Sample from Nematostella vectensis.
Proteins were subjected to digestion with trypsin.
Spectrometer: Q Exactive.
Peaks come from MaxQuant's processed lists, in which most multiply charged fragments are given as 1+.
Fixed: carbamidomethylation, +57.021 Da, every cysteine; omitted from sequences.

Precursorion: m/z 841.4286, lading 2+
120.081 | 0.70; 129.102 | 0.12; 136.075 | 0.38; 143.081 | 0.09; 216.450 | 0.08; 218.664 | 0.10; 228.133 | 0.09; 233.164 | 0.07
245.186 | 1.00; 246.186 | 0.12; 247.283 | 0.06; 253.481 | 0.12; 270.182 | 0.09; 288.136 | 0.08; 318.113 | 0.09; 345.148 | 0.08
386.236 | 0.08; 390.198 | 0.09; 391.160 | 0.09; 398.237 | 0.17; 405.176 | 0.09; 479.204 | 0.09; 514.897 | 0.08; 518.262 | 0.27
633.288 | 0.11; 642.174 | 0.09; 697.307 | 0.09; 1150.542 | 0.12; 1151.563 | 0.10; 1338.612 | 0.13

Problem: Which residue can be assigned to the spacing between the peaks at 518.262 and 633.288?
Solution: A residue mass of 115.027, that of aspartate (D), matches the observed gap of 115.026.

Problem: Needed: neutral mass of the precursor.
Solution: 1680.843 Da, found by subtracting 1.00728 from the m/z and multiplying the difference by 2.

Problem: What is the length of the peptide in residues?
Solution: A total of 15 residues.

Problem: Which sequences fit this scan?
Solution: {"AAFDIDQFLEMGVIL": "secure"}

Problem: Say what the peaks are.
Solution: y2 at 245.186; b2 at 143.081; b4 at 405.176; b5 at 518.262; b6 at 633.288; b10 at 1150.542; b12 at 1338.612; int GVI at 270.182; int MGV at 288.136; int EMG at 318.113; int DQF at 391.160; Imm-F at 120.081